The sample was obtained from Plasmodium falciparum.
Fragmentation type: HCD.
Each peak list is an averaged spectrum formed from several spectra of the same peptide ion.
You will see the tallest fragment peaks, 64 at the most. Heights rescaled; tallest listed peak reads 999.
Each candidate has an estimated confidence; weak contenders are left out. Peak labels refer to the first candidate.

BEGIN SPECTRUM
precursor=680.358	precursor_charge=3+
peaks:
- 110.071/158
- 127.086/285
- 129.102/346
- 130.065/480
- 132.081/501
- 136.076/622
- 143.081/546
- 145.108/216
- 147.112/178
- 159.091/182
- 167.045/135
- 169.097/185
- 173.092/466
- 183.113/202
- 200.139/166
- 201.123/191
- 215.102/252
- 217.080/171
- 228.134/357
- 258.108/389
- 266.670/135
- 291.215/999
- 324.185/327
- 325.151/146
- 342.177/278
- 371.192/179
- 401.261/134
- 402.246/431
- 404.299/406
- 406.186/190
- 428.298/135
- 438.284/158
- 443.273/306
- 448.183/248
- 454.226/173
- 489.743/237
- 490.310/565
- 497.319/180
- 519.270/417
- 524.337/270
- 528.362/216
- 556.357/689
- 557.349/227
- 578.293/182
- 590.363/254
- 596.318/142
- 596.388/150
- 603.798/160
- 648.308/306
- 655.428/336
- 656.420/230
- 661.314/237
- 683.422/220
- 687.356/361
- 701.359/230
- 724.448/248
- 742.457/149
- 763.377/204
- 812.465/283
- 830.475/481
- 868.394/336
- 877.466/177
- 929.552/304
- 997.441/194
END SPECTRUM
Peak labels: 406.186 -> y3 | 519.270 -> y4 | 648.308 -> y5 | 868.394 -> y7 | 997.441 -> y8 | 428.298 -> b3 | 830.475 -> b7 | 929.552 -> b8 | 661.314 -> y11-NH3++ | 497.319 -> b4-H2O | 596.388 -> b5-H2O | 683.422 -> b6-H2O | 812.465 -> b7-H2O | 136.076 -> immonium Y | 145.108 -> cleaved tag
Match: (itraq4)-IGLSVSEVIEGYEIAC(cam)R - 0.99
Chemical formula: C86[13C]3H147N22[15N]O29S | Calculated monoisotopic mass: 2038.0527 Da | Intensity explained: 23% | Residues whose order the peaks leave open: I1-L3, S4-E7, G11-Y12, A15-R17